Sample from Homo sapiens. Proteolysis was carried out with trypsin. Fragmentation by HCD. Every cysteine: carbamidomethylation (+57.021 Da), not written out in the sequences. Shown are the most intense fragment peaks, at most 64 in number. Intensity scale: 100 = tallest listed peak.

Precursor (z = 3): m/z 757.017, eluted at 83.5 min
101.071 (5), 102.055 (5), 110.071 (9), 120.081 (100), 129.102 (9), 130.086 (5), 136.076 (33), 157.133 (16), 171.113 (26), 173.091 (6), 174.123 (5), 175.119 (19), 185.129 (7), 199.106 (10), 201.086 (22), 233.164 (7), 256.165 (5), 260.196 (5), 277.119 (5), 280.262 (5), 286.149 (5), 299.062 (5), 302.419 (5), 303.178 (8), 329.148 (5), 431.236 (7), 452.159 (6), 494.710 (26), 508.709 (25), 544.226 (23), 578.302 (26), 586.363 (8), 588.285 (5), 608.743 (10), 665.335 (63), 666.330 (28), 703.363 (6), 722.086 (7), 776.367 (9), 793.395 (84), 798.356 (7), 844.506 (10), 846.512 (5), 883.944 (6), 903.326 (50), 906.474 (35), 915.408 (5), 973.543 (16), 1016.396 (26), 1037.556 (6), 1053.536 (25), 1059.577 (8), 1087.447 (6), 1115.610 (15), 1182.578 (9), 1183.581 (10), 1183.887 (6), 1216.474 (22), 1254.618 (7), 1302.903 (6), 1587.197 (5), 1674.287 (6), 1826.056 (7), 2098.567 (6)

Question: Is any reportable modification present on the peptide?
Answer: Yes, specifically oxidation on M1.

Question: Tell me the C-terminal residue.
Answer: R, arginine.

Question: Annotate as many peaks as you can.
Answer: y1 175.119 | y2 303.178 | y3 431.236 | y4 578.302 | y5 665.335 | y6 793.395 | y7 906.474 | y8 1053.536 | y9 1182.578 | b8 903.326 | b8++ 452.159 | b9 1016.396 | b9++ 508.709 | b10 1087.447 | b10++ 544.226 | b11 1216.474 | b11++ 608.743 | y2-NH3 286.149 | y6-NH3 776.367 | y12-H2O++ 703.363 | int LA-CO 157.133 | int LG 171.113 | int AE-CO 173.091 | int LA 185.129 | int AE 201.086 | int EF 277.119 | imm(Q) 101.071 | imm(E) 102.055 | imm(H) 110.071 | imm(F) 120.081 | y9 iso1 1183.581

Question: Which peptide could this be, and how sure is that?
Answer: M(+15.99)AHCCLGGLAEFLQSFQQR 99%